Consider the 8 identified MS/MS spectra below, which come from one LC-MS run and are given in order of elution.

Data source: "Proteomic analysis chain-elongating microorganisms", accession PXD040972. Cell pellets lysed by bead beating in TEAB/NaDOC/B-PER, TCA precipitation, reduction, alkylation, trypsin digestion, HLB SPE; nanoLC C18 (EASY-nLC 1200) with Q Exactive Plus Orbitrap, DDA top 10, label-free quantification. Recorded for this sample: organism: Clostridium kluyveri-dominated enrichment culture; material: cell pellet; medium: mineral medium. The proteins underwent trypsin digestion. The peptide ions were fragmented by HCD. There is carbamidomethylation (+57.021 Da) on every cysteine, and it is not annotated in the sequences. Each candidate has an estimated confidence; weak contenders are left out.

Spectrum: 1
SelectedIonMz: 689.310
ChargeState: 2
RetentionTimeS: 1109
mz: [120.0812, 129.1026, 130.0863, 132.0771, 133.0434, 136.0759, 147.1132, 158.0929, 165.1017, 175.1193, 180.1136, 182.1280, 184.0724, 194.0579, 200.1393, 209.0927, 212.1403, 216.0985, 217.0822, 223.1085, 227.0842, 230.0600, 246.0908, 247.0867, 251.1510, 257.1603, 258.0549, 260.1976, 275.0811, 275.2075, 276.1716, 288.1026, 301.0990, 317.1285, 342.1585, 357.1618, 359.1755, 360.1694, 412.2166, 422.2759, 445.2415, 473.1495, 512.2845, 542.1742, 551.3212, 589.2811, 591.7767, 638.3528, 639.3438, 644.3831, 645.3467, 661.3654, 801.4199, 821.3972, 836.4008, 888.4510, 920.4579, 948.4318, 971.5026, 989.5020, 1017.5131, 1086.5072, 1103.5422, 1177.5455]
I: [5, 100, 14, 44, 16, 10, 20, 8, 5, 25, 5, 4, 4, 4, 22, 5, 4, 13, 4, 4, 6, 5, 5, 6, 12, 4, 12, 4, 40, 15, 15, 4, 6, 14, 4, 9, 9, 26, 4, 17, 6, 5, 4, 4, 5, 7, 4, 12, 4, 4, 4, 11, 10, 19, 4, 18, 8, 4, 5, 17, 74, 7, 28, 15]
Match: NCNTSYSEFKK (confidence 0.99)
Theoretical neutral mass: 1376.6031 Da | Share of listed intensity explained: 44% | Bond coverage: 9 of 10 | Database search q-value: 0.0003 | Precursor neutral mass: 1376.605 Da
Peak labels:
m/z 129.10: y1-18
m/z 275.08: b2
m/z 1103.54: y9
m/z 147.11: y1
m/z 888.45: y7
m/z 422.28: y3
m/z 989.50: y8
m/z 133.04: immonium C(cam)
m/z 275.21: y2
m/z 130.09: y1-17
m/z 638.35: y5
m/z 258.05: b2-17
m/z 136.08: immonium Y
m/z 801.42: y6
m/z 1086.51: y9-17
m/z 247.09: a2
m/z 551.32: y4
m/z 120.08: immonium F
m/z 473.15: b4-17

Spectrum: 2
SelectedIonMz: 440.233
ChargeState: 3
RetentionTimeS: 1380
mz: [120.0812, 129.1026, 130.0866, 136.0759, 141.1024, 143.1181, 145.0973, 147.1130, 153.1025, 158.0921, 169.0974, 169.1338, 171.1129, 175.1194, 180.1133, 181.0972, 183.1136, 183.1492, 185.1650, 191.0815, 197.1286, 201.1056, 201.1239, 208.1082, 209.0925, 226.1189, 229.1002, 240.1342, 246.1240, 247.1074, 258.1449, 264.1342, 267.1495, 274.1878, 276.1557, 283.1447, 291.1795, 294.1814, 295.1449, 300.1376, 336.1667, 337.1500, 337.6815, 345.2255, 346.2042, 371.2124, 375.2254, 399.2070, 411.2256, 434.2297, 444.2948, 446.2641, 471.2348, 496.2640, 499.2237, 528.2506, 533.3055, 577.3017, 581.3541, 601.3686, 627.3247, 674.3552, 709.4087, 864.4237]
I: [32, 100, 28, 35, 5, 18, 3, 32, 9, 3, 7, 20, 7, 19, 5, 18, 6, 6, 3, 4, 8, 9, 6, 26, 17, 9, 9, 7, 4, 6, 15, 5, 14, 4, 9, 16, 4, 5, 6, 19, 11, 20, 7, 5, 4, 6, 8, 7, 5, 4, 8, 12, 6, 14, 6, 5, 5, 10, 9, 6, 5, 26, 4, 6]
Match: QPQYKPMAVEK (confidence 0.99)
Theoretical neutral mass: 1317.6751 Da | Share of listed intensity explained: 54% | Bond coverage: 7 of 10 | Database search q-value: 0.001 | Precursor neutral mass: 1317.677 Da
Peak labels:
m/z 129.10: y1-18
m/z 136.08: immonium Y
m/z 147.11: y1
m/z 130.09: y1-17
m/z 208.11: b2-18
m/z 674.36: y6
m/z 337.15: b3-17
m/z 300.14: internal-PMA
m/z 209.09: b2-17
m/z 258.14: y2-18
m/z 446.26: y4
m/z 336.17: b3-18
m/z 577.30: y5
m/z 276.16: y2
m/z 226.12: b2
m/z 375.23: y3
m/z 399.21: internal-PMAV
m/z 337.68: y6^2
m/z 528.25: internal-PMAVE
m/z 627.32: b5-18
m/z 434.23: p-18^3

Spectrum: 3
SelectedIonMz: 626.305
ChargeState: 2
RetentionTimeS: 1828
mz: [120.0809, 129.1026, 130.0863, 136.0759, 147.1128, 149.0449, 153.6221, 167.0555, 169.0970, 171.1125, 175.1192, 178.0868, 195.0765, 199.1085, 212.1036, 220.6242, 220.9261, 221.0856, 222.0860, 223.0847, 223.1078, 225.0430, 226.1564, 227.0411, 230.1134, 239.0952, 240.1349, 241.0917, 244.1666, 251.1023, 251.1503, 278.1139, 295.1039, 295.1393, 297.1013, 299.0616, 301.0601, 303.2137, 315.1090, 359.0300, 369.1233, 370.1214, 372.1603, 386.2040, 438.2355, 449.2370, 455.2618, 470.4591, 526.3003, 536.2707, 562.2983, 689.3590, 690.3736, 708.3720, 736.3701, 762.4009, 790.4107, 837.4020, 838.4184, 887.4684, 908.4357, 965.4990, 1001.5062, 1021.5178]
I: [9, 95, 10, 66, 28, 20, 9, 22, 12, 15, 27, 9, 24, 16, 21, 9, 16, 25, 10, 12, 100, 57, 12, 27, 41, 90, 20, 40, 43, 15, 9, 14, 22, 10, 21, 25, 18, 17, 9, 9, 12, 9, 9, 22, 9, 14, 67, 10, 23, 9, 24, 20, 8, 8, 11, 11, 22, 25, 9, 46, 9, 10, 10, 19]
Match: SYNPTYAPNPK (confidence 0.99)
Theoretical neutral mass: 1250.5932 Da | Share of listed intensity explained: 39% | Bond coverage: 8 of 10 | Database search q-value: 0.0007 | Precursor neutral mass: 1250.595 Da
Peak labels:
m/z 223.11: a2
m/z 129.10: y1-18
m/z 455.26: y4
m/z 136.08: immonium Y
m/z 887.47: y8
m/z 244.17: y2
m/z 147.11: y1
m/z 526.30: y5
m/z 790.41: y7
m/z 689.36: y6
m/z 251.10: b2
m/z 226.16: y2-18
m/z 130.09: y1-17
m/z 1001.51: y9
m/z 438.24: y4-17

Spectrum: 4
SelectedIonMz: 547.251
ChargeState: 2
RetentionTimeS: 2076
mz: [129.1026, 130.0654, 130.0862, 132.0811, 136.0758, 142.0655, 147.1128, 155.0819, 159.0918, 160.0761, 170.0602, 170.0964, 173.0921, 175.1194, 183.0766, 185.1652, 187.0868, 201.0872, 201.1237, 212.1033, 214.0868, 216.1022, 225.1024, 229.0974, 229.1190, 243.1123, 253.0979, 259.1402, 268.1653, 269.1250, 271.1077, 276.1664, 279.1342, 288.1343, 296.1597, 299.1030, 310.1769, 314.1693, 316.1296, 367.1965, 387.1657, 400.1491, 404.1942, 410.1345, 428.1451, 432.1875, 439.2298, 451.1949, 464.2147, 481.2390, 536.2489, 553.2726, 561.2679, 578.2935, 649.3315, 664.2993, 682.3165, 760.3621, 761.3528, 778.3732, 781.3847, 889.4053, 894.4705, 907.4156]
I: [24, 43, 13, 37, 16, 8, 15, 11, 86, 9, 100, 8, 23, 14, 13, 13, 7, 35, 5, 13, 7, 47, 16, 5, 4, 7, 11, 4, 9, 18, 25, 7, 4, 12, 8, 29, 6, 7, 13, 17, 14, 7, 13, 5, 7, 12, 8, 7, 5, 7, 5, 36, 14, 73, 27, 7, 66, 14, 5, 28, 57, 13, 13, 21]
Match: WEEAPNGYK (confidence 0.99)
Theoretical neutral mass: 1092.4876 Da | Share of listed intensity explained: 36% | Bond coverage: 8 of 8 | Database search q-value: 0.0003 | Precursor neutral mass: 1092.487 Da
Peak labels:
m/z 159.09: immonium W
m/z 578.29: y5
m/z 778.37: y7
m/z 649.33: y6
m/z 129.10: y1-18
m/z 907.42: y8
m/z 269.13: internal-PNG
m/z 367.20: y3
m/z 136.08: immonium Y
m/z 147.11: y1
m/z 561.27: y5-17
m/z 760.36: y7-18
m/z 889.41: y8-18
m/z 316.13: b2
m/z 130.09: y1-17
m/z 288.13: a2
m/z 432.19: internal-PNGY
m/z 481.24: y4
m/z 310.18: y2
m/z 761.35: y7-17
m/z 464.21: y4-17

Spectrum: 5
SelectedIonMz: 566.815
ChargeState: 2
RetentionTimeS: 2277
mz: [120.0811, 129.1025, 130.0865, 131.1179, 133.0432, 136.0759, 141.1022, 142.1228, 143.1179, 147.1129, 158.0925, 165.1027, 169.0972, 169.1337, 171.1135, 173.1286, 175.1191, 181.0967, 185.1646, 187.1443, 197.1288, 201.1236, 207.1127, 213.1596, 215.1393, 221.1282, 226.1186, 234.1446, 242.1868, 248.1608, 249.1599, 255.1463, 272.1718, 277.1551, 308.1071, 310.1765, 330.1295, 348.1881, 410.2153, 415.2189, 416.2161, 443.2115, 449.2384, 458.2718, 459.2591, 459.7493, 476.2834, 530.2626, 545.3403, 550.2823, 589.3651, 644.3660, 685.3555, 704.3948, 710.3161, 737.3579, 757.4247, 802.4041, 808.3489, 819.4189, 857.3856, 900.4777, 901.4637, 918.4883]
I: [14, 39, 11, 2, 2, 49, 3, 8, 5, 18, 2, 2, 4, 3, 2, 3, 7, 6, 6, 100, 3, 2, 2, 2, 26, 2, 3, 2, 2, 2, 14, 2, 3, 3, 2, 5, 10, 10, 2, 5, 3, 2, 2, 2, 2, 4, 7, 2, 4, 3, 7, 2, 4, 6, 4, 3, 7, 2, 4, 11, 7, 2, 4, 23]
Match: TIVDDIKNSK (confidence 0.99)
Theoretical neutral mass: 1131.6136 Da | Share of listed intensity explained: 60% | Bond coverage: 8 of 9 | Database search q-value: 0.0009 | Precursor neutral mass: 1131.615 Da
Peak labels:
m/z 187.14: a2
m/z 129.10: y1-18
m/z 215.14: b2
m/z 918.49: y8
m/z 147.11: y1
m/z 819.42: y7
m/z 130.09: y1-17
m/z 330.13: internal-VDD
m/z 348.19: y3
m/z 589.37: y5
m/z 476.28: y4
m/z 185.16: internal-IV-28
m/z 704.39: y6
m/z 901.46: y8-17
m/z 459.75: y8^2
m/z 197.13: b2-18
m/z 213.16: internal-IV
m/z 234.14: y2
m/z 410.22: y7^2
m/z 458.27: y4-18
m/z 443.21: internal-IVDD
m/z 900.48: y8-18
m/z 459.26: y4-17
m/z 242.19: internal-IK
Likely also present: LYFCTSNTK [z=2] - y2 248.16, b2 277.16, y4 449.24, y5 550.28, y6 710.32, y7 857.39

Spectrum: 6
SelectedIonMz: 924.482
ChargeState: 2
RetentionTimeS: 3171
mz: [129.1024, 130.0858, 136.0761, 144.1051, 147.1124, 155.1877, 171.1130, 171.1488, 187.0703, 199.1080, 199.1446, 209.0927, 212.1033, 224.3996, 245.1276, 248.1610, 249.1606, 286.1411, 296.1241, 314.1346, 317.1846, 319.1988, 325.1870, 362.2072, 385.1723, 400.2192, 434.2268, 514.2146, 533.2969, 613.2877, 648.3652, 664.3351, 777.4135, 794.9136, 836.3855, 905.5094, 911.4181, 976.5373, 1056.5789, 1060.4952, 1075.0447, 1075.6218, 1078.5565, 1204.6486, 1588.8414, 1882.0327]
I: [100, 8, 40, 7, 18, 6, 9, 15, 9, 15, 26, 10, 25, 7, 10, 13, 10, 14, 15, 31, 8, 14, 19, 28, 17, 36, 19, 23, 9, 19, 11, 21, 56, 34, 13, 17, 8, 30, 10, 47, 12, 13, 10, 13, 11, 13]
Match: MKPTDAEVAKPFVDATK (confidence 0.99)
Theoretical neutral mass: 1846.9499 Da | Share of listed intensity explained: 53% | Bond coverage: 11 of 16 | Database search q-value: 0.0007 | Precursor neutral mass: 1846.949 Da
Peak labels:
m/z 129.10: y1-18
m/z 777.41: y7
m/z 794.91: y15^2
m/z 314.13: internal-PTD
m/z 976.54: y9
m/z 514.21: internal-PTDAE
m/z 613.29: internal-PTDAEV
m/z 434.23: y4
m/z 147.11: y1
m/z 905.51: y8
m/z 385.17: internal-PTDA
m/z 296.12: internal-PTD-18
m/z 286.14: internal-VDA
m/z 319.20: y3
m/z 1075.62: y10
m/z 248.16: y2
m/z 1204.65: y11
m/z 1588.84: y15
m/z 533.30: y5
m/z 130.09: y1-17

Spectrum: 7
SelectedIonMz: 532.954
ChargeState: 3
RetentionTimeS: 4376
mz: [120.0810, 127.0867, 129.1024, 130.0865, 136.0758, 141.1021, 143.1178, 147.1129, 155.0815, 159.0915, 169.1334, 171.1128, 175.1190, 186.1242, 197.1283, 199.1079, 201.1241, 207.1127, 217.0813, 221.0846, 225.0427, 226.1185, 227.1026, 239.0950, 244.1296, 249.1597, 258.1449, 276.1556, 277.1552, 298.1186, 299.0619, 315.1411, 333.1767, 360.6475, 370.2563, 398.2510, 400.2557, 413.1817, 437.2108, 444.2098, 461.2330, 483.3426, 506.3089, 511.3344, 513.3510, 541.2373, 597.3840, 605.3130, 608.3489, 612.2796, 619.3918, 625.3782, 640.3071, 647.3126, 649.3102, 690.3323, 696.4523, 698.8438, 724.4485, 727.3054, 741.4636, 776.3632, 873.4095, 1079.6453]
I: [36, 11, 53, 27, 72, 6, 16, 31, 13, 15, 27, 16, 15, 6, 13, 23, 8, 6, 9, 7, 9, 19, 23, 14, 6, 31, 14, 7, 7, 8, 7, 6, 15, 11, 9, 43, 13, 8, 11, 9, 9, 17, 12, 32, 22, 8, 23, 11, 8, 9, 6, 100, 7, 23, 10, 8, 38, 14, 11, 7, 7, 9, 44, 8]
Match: RGIAINVPEWQADK (confidence 0.99)
Theoretical neutral mass: 1595.8420 Da | Share of listed intensity explained: 51% | Bond coverage: 9 of 13 | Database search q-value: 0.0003 | Precursor neutral mass: 1595.840 Da
Peak labels:
m/z 625.38: b6
m/z 129.10: y1-18
m/z 873.41: y7
m/z 398.25: b4
m/z 696.45: a7
m/z 511.33: b5
m/z 147.11: y1
m/z 130.09: y1-17
m/z 597.38: a6
m/z 647.31: y5
m/z 483.34: a5
m/z 333.18: y3
m/z 159.09: immonium W
m/z 437.21: y7^2
m/z 724.45: b7
m/z 776.36: y6
m/z 444.21: y4-17
m/z 612.28: internal-PEWQA
m/z 370.26: a4
m/z 461.23: y4
m/z 413.18: internal-PEW
m/z 541.24: internal-PEWQ
m/z 608.35: b6-17
m/z 727.31: internal-PEWQAD
m/z 244.13: y2-18

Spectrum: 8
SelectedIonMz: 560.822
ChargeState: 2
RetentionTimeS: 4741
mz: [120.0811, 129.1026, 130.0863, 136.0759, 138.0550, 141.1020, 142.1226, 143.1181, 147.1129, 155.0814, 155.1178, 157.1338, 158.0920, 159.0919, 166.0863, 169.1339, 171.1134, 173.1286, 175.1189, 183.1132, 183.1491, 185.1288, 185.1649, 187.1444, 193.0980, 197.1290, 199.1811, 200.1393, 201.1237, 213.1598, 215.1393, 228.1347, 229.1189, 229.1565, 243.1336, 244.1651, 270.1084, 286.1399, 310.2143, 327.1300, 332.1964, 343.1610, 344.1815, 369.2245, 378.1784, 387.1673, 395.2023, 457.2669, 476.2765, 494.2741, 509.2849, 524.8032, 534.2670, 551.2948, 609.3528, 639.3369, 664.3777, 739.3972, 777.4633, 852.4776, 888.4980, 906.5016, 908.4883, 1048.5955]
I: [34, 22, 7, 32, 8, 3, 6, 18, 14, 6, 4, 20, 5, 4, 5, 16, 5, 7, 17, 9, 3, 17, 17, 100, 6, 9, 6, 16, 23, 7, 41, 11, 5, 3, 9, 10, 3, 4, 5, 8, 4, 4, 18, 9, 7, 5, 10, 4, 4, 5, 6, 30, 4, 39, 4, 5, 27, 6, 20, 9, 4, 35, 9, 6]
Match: TLELIGVGYR (confidence 0.99)
Theoretical neutral mass: 1119.6288 Da | Share of listed intensity explained: 50% | Bond coverage: 7 of 9 | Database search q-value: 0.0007 | Precursor neutral mass: 1119.629 Da
Peak labels:
m/z 187.14: a2
m/z 215.14: b2
m/z 551.29: y5
m/z 906.50: y8
m/z 136.08: immonium Y
m/z 664.38: y6
m/z 777.46: y7
m/z 344.18: b3
m/z 143.12: internal-IG-28
m/z 175.12: y1
m/z 395.20: y3
m/z 197.13: b2-18
m/z 243.13: internal-LE
m/z 378.18: y3-17
m/z 494.27: y4
m/z 171.11: internal-IG
m/z 158.09: y1-17
m/z 534.27: y5-17
m/z 457.27: b4
m/z 888.50: y8-18